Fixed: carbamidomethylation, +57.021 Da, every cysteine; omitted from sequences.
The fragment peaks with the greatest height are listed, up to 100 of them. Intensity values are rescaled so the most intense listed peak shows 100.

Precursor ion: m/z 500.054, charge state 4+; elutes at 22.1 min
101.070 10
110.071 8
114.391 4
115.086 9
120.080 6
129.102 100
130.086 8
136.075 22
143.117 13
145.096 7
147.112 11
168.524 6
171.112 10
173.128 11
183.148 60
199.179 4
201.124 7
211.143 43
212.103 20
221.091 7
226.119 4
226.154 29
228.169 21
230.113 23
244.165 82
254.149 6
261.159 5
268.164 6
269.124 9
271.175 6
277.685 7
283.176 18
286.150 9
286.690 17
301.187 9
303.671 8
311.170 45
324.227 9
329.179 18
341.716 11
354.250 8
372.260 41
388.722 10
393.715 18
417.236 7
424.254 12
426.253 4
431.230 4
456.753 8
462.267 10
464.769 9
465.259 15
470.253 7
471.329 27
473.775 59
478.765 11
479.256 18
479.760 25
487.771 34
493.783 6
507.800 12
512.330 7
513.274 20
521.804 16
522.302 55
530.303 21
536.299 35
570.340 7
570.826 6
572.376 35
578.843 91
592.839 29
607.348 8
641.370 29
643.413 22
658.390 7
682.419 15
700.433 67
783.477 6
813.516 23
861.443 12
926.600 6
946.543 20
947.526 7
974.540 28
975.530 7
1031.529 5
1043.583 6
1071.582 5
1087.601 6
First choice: ERLNKYGIPLLGATVKPK (prob. 99%)
Chemical formula: C92H157N25O24; Calculated mass: 1996.1833 Da; Intensity explained: 55%; Bond coverage: 14 of 17; Protein's organism: Phaeodactylum tricornutum; Precursor neutral mass: 1996.187 Da; Order taken from the database: E1-R2, L3-N4, Y6-G7
Labelled peaks: 129.102: y1-18, 244.165: y2, 700.433: y7, 372.260: y3, 536.299: b9^2, 572.376: y5, 487.771: b8^2, 226.154: y2-18, 592.839: b10^2, 641.370: b5, 974.540: b8, 471.329: y4, 813.516: y8, 230.113: internal GAT, 136.075: Imm-Y, 643.413: y6, 946.543: a8, 212.103: internal GAT-18, 513.274: b4, 479.256: b8-17^2, 329.179: internal GATV, 393.715: b6-18^2, 286.690: y5^2, 682.419: y7-18, 861.443: b7, 147.112: y1, 478.765: b8-18^2, 341.716: y7-18^2, 462.267: internal KYGI, 286.150: b2, 324.227: internal IPL, 269.124: b2-17, 354.250: y3-18, 130.086: y1-17, 512.330: y10^2, 277.685: y5-18^2, 926.600: y9, 268.164: internal GIP, 1071.582: b9, 431.230: b7^2

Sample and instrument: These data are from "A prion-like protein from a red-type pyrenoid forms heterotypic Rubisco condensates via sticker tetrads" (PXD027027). Sample organism: Phaeodactylum tricornutum CCAP 1055/1. Recorded for this sample: strain: CCAP 1055/1; material: cells, soluble lysate fraction; extract: anti-Rubisco co-immunoprecipitation; treatment: DSP crosslinking. Digestion: trypsin. Spectra were recorded on Q Exactive using HCD fragmentation.